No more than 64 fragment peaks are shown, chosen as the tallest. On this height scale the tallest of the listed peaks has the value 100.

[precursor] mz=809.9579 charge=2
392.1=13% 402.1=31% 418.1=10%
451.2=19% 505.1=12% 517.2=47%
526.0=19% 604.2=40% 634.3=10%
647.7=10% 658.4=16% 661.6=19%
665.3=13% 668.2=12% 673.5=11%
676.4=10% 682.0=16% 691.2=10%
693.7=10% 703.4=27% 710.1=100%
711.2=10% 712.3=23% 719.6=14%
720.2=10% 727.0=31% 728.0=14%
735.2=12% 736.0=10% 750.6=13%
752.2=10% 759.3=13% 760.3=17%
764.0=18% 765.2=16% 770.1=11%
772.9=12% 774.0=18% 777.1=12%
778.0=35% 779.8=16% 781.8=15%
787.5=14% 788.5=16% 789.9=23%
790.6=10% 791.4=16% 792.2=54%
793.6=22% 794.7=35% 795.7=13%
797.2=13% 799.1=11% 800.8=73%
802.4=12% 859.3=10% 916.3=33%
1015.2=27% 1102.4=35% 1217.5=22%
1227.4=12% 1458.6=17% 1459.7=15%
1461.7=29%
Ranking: {"(+304.21)-SLVVVGGADDNLR": "99%"}
PTMs: a TMTpro tag on the N-terminus
Chemical formula: C63[13C]7H120N18[15N]2O23
Calculated mass: 1617.9011 Da
Error: +0.1 ppm
Matched intensity: 32%
Bond coverage: 8 of 12
Cleavage: one end was not made by the enzyme
Order not shown by the fragments: G7-D9, N11-R13
Peak labels:
392.1=13%(b1) 402.1=31%(y3) 418.1=10%(n/a)
451.2=19%(n/a) 505.1=12%(b2) 517.2=47%(y4)
526.0=19%(n/a) 604.2=40%(b3) 634.3=10%(n/a)
647.7=10%(n/a) 658.4=16%(n/a) 661.6=19%(n/a)
665.3=13%(n/a) 668.2=12%(n/a) 673.5=11%(n/a)
676.4=10%(n/a) 682.0=16%(n/a) 691.2=10%(n/a)
693.7=10%(n/a) 703.4=27%(b4) 710.1=100%(n/a)
711.2=10%(n/a) 712.3=23%(n/a) 719.6=14%(n/a)
720.2=10%(n/a) 727.0=31%(n/a) 728.0=14%(n/a)
735.2=12%(n/a) 736.0=10%(n/a) 750.6=13%(n/a)
752.2=10%(n/a) 759.3=13%(n/a) 760.3=17%(y7)
764.0=18%(n/a) 765.2=16%(n/a) 770.1=11%(n/a)
772.9=12%(n/a) 774.0=18%(n/a) 777.1=12%(n/a)
778.0=35%(n/a) 779.8=16%(n/a) 781.8=15%(n/a)
787.5=14%(n/a) 788.5=16%(n/a) 789.9=23%(n/a)
790.6=10%(n/a) 791.4=16%(n/a) 792.2=54%(n/a)
793.6=22%(n/a) 794.7=35%(n/a) 795.7=13%(n/a)
797.2=13%(n/a) 799.1=11%(n/a) 800.8=73%(precursor-H2O++)
802.4=12%(b5) 859.3=10%(b6) 916.3=33%(y9)
1015.2=27%(y10) 1102.4=35%(b9) 1217.5=22%(b10)
1227.4=12%(y12) 1458.6=17%(n/a) 1459.7=15%(n/a)
1461.7=29%(n/a)

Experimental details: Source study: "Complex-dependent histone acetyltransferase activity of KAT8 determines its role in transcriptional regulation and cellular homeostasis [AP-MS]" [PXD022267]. The sample was sourced from Homo sapiens. Digestion protease: trypsin. The instrument in this experiment was Orbitrap Fusion Lumos; ions were fragmented by CID. Fragments were measured at unit resolution, so match them within 0.5 m/z.